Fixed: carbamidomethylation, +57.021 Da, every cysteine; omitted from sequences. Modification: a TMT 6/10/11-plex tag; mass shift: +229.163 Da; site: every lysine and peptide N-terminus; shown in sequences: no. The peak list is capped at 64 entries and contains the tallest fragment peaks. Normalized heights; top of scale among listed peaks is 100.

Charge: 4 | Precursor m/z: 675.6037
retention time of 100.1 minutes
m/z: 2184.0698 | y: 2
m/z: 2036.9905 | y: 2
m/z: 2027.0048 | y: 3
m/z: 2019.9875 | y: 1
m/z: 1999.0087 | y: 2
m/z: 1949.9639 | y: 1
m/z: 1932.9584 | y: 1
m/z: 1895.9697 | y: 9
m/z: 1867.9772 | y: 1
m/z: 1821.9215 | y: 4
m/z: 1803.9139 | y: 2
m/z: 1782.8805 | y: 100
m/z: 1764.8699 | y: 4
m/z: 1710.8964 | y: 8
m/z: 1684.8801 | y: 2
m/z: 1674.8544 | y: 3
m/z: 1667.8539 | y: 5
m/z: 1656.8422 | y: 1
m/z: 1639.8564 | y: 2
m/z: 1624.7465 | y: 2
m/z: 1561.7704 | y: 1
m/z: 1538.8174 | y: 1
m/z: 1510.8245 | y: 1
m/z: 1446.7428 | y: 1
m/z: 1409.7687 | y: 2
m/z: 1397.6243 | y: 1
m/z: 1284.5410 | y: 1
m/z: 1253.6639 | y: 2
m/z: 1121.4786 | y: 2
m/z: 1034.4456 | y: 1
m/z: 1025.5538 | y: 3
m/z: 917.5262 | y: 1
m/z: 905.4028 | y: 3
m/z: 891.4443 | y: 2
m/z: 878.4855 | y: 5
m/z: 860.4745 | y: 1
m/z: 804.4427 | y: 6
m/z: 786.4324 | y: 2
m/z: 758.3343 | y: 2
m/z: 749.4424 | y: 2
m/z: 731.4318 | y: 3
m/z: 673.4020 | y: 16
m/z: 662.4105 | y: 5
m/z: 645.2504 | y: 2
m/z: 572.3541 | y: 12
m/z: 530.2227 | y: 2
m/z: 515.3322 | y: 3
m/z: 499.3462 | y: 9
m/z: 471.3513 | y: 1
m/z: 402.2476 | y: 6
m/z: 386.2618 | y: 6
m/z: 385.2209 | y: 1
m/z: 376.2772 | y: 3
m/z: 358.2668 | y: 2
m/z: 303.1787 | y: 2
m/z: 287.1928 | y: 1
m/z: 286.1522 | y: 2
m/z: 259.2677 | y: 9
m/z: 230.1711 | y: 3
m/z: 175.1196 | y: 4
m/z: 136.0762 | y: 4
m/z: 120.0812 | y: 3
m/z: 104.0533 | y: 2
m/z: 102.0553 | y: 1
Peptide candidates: {"GVIYSEFIDREEDIMTGIVQR": "99%"}
PTMs: only the fixed ones
From protein: Transcription termination/antitermination protein NusA (nusA, P32727)
Residues: 124-144
Taxon: Bacillus subtilis
Measured neutral mass: 2698.386 Da
Interpreted peaks: 102.0553 E immonium; 104.0533 M immonium; 120.0812 F immonium; 136.0762 Y immonium; 175.1196 y1; 230.1711 intact tag; 286.1522 y2-NH3; 287.1928 b1; 303.1787 y2; 358.2668 a2; 385.2209 y3-NH3; 386.2618 b2; 402.2476 y3; 471.3513 a3; 499.3462 b3; 515.3322 y4; 530.2227 internal-DREE; 572.3541 y5; 662.4105 b4; 673.4020 y6; 731.4318 b5-H2O; 749.4424 b5; 786.4324 y7-H2O; 804.4427 y7; 860.4745 b6-H2O; 878.4855 b6; 917.5262 y8; 1025.5538 b7; 1253.6639 b9; 1409.7687 b10; 1446.7428 y12; 1510.8245 a11; 1538.8174 b11; 1561.7704 y13; 1639.8564 a12; 1656.8422 y14-H2O; 1667.8539 b12; 1674.8544 y14; 1764.8699 b13-H2O; 1782.8805 b13; 1803.9139 y15-H2O; 1821.9215 y15; 1867.9772 a14; 1895.9697 b14; 1932.9584 y16-H2O; 1999.0087 a15; 2019.9875 y17-H2O; 2027.0048 b15

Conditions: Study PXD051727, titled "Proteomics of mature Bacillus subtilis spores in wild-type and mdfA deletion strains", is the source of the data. The sample was taken from Bacillus subtilis PY79. Conditions of this sample: strain: PY79; material: mature spores; extract: high pH reversed-phase peptide fraction; fraction: 3. The enzyme used for digestion was trypsin. Data acquired on Orbitrap Fusion.